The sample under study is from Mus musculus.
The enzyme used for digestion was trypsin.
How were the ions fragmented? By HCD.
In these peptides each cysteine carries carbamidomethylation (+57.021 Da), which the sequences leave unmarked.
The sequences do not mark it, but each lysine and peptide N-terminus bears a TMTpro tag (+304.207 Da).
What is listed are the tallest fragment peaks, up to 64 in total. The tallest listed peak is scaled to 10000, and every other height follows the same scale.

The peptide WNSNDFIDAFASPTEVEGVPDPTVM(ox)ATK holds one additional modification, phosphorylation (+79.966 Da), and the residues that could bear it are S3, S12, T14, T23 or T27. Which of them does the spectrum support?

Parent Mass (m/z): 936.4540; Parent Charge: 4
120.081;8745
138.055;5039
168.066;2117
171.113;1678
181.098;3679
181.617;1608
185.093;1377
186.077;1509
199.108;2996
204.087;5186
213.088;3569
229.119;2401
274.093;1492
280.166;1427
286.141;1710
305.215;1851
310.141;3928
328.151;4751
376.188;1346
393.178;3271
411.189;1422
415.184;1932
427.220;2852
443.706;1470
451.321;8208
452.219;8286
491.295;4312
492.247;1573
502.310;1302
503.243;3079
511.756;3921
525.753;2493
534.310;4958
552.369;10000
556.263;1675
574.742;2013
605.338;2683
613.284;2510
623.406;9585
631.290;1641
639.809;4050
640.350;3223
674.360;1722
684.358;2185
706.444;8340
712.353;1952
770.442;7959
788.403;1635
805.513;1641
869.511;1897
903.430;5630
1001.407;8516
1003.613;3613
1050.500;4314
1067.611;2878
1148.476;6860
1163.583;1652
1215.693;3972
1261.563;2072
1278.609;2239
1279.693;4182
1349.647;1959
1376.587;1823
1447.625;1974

Modification site S3, peptide WNS(ph)NDFIDAFASPTEVEGVPDPTVM(ox)ATK. S3 accounts for b5 at 1001.407, b6 at 1148.476 and b7 at 1261.563, which S12 cannot do. The evidence from b5 at 1001.407, b6 at 1148.476 and b7 at 1261.563 fits S3 and not T14. Judged by y7^2+ at 534.310, b5 at 1001.407 and b6 at 1148.476, the fit is to S3 and not to T23.

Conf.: almost certain, 99%
Peak annotations:
F immonium	120.081
int. PT-28	171.113
int. PT-18	181.098
int. SP	185.093
int. PT	199.108
int. PD	213.088
int. ID	229.119
int. SPT	286.141
intact tag	305.215
int. PDP	310.141
int. PTE	328.151
int. DFI	376.188
int. PDPT	411.189
int. SPTE	415.184
int. PTEV	427.220
y1	451.321
b1	491.295
y7-64^2+	502.310
y7^2+	534.310
y2	552.369
int. PTEVE	556.263
b2	605.338
int. PTEVEG	613.284
y3	623.406
y9^2+	640.350
b3-98	674.360
y4-64	706.444
y4	770.442
b4-98	788.403
y5-64	805.513
y5	869.511
b5-98	903.430
b5	1001.407
y7-64	1003.613
b6-98	1050.500
y7	1067.611
b6	1148.476
b7-98	1163.583
y9-64	1215.693
b7	1261.563
b8-98	1278.609
y9	1279.693
b9-98	1349.647
b8	1376.587
b9	1447.625